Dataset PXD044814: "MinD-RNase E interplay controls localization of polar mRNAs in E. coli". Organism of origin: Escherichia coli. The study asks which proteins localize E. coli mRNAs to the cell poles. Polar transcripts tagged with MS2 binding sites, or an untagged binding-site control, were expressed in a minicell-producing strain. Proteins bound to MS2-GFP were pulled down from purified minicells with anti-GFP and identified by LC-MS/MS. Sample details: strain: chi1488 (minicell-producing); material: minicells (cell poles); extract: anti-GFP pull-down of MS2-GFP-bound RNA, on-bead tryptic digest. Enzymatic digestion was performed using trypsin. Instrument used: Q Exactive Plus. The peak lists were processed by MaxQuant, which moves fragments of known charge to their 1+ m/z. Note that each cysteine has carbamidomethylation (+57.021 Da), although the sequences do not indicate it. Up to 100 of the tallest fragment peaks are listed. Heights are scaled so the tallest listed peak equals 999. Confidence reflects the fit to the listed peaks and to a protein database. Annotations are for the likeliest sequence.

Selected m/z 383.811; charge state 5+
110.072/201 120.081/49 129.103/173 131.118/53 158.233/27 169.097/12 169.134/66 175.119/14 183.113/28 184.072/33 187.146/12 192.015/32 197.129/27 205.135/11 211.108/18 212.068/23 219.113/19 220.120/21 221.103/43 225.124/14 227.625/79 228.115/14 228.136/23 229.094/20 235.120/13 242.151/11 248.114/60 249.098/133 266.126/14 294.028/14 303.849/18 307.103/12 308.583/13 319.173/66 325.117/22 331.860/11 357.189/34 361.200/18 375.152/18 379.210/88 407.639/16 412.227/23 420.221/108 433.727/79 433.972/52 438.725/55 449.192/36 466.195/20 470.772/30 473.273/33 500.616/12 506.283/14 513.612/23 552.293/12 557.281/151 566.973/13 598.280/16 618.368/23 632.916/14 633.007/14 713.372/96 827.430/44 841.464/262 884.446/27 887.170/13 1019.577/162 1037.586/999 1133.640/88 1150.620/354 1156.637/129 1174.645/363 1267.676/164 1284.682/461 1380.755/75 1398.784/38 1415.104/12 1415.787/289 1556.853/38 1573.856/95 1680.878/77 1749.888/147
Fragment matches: 110.072 (Imm-H), 169.134 (internal PV-CO), 175.119 (y1), 197.129 (internal PV), 211.108 (b2-NH3), 228.136 (b2), 229.094 (internal NN), 235.120 (internal HP), 242.151 (internal LQ), 266.126 (internal QH), 319.173 (y3), 357.189 (y7^2), 379.210 (internal LQH), 412.227 (y8-H2O^2), 420.221 (y4), 470.772 (y9^2), 506.283 (y14^3), 557.281 (y5), 713.372 (y7), 841.464 (y8), 1019.577 (y10-H2O), 1037.586 (y10), 1156.637 (y11-H2O), 1174.645 (y11), 1284.682 (y12-H2O), 1415.787 (y13), 1573.856 (y15)
Best match: LNNGTLQHPVKGVHTGSR (firm)
Modifications: none | Molecular formula: C81H135N29O25 | Explained intensity: 61% | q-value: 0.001 | Protein: Small ribosomal subunit protein uS5 (rpsE, P0A7W3) | Protein positions: 76-93 | Taxon: Escherichia coli | Measured neutral mass: 1914.019 Da | Cleavage: one end was not made by the enzyme | Order not shown by the fragments: L1-N2, L6-Q7, G12-V13, G16-S17